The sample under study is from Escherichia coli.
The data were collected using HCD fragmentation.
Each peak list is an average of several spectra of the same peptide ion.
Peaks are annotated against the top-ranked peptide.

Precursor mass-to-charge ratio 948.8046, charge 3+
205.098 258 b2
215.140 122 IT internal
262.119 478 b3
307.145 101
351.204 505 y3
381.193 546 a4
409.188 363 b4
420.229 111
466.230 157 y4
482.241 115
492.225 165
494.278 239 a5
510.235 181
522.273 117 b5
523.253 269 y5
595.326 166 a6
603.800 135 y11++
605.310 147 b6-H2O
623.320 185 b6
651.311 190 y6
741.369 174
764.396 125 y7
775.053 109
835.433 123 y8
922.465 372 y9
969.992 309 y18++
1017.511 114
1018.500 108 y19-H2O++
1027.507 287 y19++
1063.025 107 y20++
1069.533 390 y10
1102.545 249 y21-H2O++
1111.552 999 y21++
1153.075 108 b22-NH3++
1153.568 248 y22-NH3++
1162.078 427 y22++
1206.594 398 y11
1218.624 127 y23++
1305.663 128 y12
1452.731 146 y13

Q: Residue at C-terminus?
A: K, that is, lysine.

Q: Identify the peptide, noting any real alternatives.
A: GFGFITPADGSKDVFVHFSAIQGN[Deamidated]GFK (prob. 99%)

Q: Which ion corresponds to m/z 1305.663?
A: mz=1305.663; ion=y12; description=the last 12 residues (VHFSAIQGNGFK), charge 1+

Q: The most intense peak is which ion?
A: The peak at m/z 1111.552 is assigned to y21++, which represents the last 21 residues (PADGSKDVFVHFSAIQGNGFK), charge 2+.